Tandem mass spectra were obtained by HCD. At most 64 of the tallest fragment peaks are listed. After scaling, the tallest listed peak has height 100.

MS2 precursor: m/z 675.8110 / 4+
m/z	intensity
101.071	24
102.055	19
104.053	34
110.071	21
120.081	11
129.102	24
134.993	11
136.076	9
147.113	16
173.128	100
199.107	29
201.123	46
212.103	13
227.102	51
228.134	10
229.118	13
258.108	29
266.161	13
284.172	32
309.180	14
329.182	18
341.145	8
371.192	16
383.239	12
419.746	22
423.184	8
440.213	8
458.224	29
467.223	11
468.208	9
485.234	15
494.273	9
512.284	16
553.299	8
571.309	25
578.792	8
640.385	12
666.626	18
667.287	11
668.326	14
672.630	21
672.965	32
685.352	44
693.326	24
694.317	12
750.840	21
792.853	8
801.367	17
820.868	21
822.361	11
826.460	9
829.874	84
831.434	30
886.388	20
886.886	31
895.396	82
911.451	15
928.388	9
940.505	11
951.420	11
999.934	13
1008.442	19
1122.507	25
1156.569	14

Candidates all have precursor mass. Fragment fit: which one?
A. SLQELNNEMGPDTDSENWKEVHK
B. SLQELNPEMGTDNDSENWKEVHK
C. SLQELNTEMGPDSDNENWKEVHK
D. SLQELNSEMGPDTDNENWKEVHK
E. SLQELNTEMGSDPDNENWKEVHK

Choice B (SLQELNPEMGTDNDSENWKEVHK). The number of matched b and y ions is 19 for A, 22 for B, 16 for C, 15 for D and 14 for E.

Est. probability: 99%
Fragment assignments: 101.071 -> imm(Q); 102.055 -> imm(E); 104.053 -> imm(M); 110.071 -> imm(H); 129.102 -> y1-H2O; 147.113 -> y1; 173.128 -> a2; 199.107 -> int(PE-CO); 201.123 -> b2; 212.103 -> int(NP); 227.102 -> int(PE); 228.134 -> int(LN); 229.118 -> int(EV); 258.108 -> int(QE); 266.161 -> y2-H2O; 284.172 -> y2; 329.182 -> b3; 341.145 -> int(NPE); 371.192 -> int(LQE); 383.239 -> y3; 440.213 -> b4-H2O; 458.224 -> b4; 485.234 -> int(QELN); 494.273 -> y4-H2O; 512.284 -> y4; 553.299 -> b5-H2O; 571.309 -> b5; 578.792 -> y9^2+; 640.385 -> y5; 668.326 -> b6-NH3; 672.630 -> y17^3+; 672.965 -> y17^3+ iso1; 685.352 -> b6; 693.326 -> y11^2+; 750.840 -> y12^2+; 792.853 -> y13-NH3^2+; 801.367 -> y13^2+; 820.868 -> y14-H2O^2+; 826.460 -> y6; 829.874 -> y14^2+; 886.388 -> y15-H2O^2+; 886.886 -> y15-NH3^2+; 895.396 -> y15^2+; 911.451 -> b8; 940.505 -> y7; 999.934 -> y17-NH3^2+; 1008.442 -> y17^2+; 1156.569 -> y9